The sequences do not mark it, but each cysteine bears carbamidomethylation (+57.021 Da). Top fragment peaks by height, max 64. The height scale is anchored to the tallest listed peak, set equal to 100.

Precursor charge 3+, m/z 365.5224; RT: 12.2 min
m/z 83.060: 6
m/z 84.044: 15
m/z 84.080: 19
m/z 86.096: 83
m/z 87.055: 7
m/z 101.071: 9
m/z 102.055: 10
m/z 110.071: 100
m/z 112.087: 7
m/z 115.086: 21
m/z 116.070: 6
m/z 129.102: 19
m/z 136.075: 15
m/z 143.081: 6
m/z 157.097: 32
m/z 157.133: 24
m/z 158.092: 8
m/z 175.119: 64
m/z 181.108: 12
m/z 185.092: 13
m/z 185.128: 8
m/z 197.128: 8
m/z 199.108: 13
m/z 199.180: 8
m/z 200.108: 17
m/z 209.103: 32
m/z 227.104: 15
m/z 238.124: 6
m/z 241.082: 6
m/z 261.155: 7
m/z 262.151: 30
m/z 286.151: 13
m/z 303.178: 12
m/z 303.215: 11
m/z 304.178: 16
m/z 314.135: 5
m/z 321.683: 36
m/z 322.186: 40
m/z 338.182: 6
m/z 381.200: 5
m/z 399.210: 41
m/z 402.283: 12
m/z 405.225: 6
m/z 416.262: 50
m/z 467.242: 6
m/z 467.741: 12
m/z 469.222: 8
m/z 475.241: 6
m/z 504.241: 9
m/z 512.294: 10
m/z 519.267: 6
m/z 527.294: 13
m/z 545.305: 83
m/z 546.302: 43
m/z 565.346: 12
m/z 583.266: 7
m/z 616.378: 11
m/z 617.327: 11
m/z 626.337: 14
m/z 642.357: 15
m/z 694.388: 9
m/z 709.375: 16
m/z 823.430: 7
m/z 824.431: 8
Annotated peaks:
  86.096 immonium L/I
  87.055 immonium N
  110.071 immonium H
  112.087 immonium R-NH3
  157.133 internal-AL-CO
  158.092 y1-NH3
  175.119 y1
  181.108 a2
  185.128 internal-AL
  200.108 y3++
  209.103 b2
  262.151 y2
  304.178 b3-H2O
  322.186 b3
  338.182 internal-LHS
  381.200 y3-H2O
  399.210 y3
  405.225 b4-CH4SO
  469.222 b4
  512.294 y4
  519.267 b5-CH4SO
  583.266 b5
  626.337 y5
  709.375 y6-CH4SO
Proposed peptide: HALM[+15.9949]NLHSR
Confidence: high, 99%
Modifications: oxidation on M4
Molecular formula: C45H75N17O13S
Theoretical neutral mass: 1093.5451 Da
Bonds covered: 7 of 8
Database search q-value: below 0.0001
Protein match: RNA recognition motif-containing protein (TGME49_290660, S8F3H0)
Protein positions: 69-77
Taxon: Toxoplasma gondii
Precursor neutral mass: 1093.545 Da

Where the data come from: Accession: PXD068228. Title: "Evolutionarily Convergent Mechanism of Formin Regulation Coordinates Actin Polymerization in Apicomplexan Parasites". The biological source of the sample is Toxoplasma gondii ME49. The sample: strain: ME49; extract: in-gel tryptic digest. Digestion was done with trypsin. The experiment used Orbitrap Eclipse as its mass spectrometer.